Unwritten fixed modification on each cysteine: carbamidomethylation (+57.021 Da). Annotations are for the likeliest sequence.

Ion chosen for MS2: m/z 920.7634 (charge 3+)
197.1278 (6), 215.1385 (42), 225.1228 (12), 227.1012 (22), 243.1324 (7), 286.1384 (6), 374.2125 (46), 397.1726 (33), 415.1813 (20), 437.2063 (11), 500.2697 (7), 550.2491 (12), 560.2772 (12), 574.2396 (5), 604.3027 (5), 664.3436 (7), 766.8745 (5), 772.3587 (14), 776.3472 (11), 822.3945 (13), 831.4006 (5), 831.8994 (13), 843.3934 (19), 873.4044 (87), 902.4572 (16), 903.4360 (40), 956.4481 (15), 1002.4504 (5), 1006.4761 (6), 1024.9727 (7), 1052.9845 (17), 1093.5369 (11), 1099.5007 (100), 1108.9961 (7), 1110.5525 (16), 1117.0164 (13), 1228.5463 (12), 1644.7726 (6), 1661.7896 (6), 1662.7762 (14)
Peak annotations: {"374.21": "y4", "560.28": "y6", "776.35": "y8", "873.40": "y9", "437.21": "y9(2+)", "1002.45": "y10", "1099.50": "y11", "550.25": "y11(2+)", "1228.55": "y12", "1052.98": "y20(2+)", "1117.02": "y21(2+)", "243.13": "b2", "415.18": "b4", "1093.54": "b10", "766.87": "b14(2+)", "1661.79": "b15", "831.40": "b15(2+)", "903.44": "y17-18(2+)", "225.12": "b2-18", "397.17": "b4-18", "1644.77": "b15-17", "822.39": "b15-18(2+)", "215.14": "a2", "197.13": "int(PV)", "227.10": "int(EP)", "286.14": "int(LGD)"}
Leading candidate: ELGDIQGHSRPVNEEPEPSEADAAGR (0.90)
Modified residues: none
Molecular formula: C113H178N36O45
Calculated mass: 2759.2747 Da
Matched intensity: 79%
Bonds covered: 12 of 25
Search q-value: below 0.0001
Protein's organism: Mus musculus
Precursor neutral mass: 2759.268 Da

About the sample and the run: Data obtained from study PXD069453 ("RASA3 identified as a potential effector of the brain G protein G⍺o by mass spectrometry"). The sample was sourced from Mus musculus. Recorded for this sample: material: whole brain lysate immunoprecipitate; treatment: anti-Gαo IP, GTPγS; dose: 100 µM nucleotide; extract: gel plug in-gel tryptic digest. The protease here was trypsin. Instrument of acquisition: Q Exactive Plus.